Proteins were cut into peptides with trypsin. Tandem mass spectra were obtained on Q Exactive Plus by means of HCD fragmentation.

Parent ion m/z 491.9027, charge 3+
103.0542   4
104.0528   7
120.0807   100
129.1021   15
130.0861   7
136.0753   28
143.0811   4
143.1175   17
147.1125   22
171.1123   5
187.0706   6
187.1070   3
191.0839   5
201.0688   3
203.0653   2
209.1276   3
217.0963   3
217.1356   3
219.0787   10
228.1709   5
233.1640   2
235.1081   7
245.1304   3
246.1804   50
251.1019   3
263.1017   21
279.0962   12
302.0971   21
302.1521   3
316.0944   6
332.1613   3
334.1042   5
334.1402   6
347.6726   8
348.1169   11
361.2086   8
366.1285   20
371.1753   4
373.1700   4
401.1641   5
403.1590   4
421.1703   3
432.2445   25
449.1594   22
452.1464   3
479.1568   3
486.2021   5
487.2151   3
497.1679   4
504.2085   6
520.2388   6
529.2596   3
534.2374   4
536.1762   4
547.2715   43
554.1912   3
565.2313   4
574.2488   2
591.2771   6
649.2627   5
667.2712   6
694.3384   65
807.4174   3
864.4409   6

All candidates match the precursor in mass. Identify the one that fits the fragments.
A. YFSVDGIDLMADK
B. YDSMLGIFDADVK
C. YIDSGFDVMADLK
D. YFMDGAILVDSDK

YDSMLGIFDADVK, listed as B.

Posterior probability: 99%
Explained peaks:
m/z 147.1125: y1
m/z 246.1804: y2
m/z 361.2086: y3
m/z 432.2445: y4
m/z 547.2715: y5
m/z 694.3384: y6
m/z 347.6726: y6²⁺
m/z 807.4174: y7
m/z 864.4409: y8
m/z 279.0962: b2
m/z 366.1285: b3
m/z 497.1679: b4
m/z 667.2712: b6
m/z 129.1021: y1-H2O
m/z 130.0861: y1-NH3
m/z 228.1709: y2-H2O
m/z 529.2596: y5-H2O
m/z 348.1169: b3-H2O
m/z 479.1568: b4-H2O
m/z 649.2627: b6-H2O
m/z 251.1019: a2
m/z 143.1175: internal LG-CO
m/z 171.1123: internal LG
m/z 187.0706: internal DA
m/z 191.0839: internal SM-CO
m/z 201.0688: internal SM-H2O
m/z 203.0653: internal DS
m/z 217.1356: internal ML-CO
m/z 219.0787: internal SM
m/z 235.1081: internal FD-CO
m/z 245.1304: internal ML
m/z 263.1017: internal FD
m/z 302.0971: internal DAD
m/z 302.1521: internal MLG
m/z 316.0944: internal DSM-H2O
m/z 332.1613: internal SML
m/z 334.1042: internal DSM
m/z 334.1402: internal FDA
m/z 401.1641: internal DADV
m/z 104.0528: imm M
m/z 120.0807: imm F
m/z 136.0753: imm Y